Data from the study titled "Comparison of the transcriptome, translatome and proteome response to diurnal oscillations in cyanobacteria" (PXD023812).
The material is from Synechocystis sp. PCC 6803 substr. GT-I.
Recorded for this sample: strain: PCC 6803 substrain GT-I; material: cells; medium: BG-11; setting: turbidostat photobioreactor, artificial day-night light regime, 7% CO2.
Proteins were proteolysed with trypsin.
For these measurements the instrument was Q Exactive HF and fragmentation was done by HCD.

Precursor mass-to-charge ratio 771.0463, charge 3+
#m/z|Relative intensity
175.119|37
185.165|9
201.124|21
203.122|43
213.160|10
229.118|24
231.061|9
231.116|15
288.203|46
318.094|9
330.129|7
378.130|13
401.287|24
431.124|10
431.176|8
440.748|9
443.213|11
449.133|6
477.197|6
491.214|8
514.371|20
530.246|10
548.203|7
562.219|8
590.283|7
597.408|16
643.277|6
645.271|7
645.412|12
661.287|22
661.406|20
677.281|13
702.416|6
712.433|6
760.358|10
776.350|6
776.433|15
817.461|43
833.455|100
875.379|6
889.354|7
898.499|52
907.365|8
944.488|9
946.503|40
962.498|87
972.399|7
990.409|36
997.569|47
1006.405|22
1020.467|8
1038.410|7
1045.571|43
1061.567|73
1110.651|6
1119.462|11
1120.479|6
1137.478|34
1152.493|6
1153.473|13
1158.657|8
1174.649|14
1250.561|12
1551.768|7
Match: VMSN[Deamidated]DLVDDFIVEGDM[Oxidation]LILR (confidence 0.95)
Formula: C100H163N23O35S2
Error: +2.0 ppm
Backbone bonds with an ion: 16 of 19
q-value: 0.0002
From protein: Transcription regulator LexA (lexA, P73722)
Position in protein: 114-133
Organism: Synechocystis sp.
Neutral mass: 2310.117 Da
Residues whose order the peaks leave open: V1-M2, S3-D5
What each peak is: y1 at 175.119, y2 at 288.203, y3 at 401.287, y4 at 514.371, y5 at 661.406, y6 at 776.433, y7 at 833.455, y8 at 962.498, y9 at 1061.567, y10 at 1174.649, y13 at 1551.768, b2 at 231.116, b5 at 548.203, b6 at 661.287, b7 at 760.358, b8 at 875.379, b9 at 990.409, b10 at 1137.478, b11 at 1250.561, y5-CH4SO at 597.408, y6-CH4SO at 712.433, y8-CH4SO at 898.499, y8-H2O at 944.488, y9-CH4SO at 997.569, y10-CH4SO at 1110.651, b6-H2O at 643.277, b9-H2O at 972.399, b10-H2O at 1119.462, a2 at 203.122, internal-LV-CO at 185.165, internal-DL-CO at 201.124, internal-LV at 213.160, internal-DL at 229.118, internal-N[Deamidated]D at 231.061, internal-SN[Deamidated]D at 318.094, internal-VDD at 330.129, internal-DDF at 378.130, internal-SN[Deamidated]DL at 431.176, internal-N[Deamidated]DLV at 443.213, internal-MSN[Deamidated]D at 449.133, internal-VDDF at 477.197, internal-DDFI at 491.214